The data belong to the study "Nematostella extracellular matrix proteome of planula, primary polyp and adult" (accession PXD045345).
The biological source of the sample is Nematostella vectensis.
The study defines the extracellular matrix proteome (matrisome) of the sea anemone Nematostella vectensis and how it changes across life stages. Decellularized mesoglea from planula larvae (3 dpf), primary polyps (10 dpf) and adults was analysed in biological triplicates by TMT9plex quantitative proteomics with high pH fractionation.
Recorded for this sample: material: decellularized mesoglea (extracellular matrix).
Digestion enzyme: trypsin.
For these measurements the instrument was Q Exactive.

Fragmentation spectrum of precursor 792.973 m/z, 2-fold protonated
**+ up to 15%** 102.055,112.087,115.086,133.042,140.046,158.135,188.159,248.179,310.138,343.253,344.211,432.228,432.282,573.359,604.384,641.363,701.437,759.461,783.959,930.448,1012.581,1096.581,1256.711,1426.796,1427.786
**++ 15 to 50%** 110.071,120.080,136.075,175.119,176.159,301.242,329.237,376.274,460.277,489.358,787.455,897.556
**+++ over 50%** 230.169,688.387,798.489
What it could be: {"[+229.1629]-VMIDVPPDLK[+229.1629]": "near certain"}
PTMs: a TMT 6/10/11-plex tag on the N-terminus and a TMT 6/10/11-plex tag on K10
Elemental formula: C67[13C]8H127N13[15N]2O19S
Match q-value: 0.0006
Observed mass: 1583.931 Da
Residues whose order the peaks leave open: none
Annotation: tag ion = 230.169 | a1 = 301.242 | int PPD = 310.138 | b1 = 329.237 | y1 = 376.274 | a2 = 432.282 | b2 = 460.277 | y2 = 489.358 | b3 = 573.359 | y3 = 604.384 | b4 = 688.387 | y4 = 701.437 | a5 = 759.461 | prec-18(2+) = 783.959 | b5 = 787.455 | y5 = 798.489 | y6 = 897.556 | y7 = 1012.581 | b8 = 1096.581 | y9 = 1256.711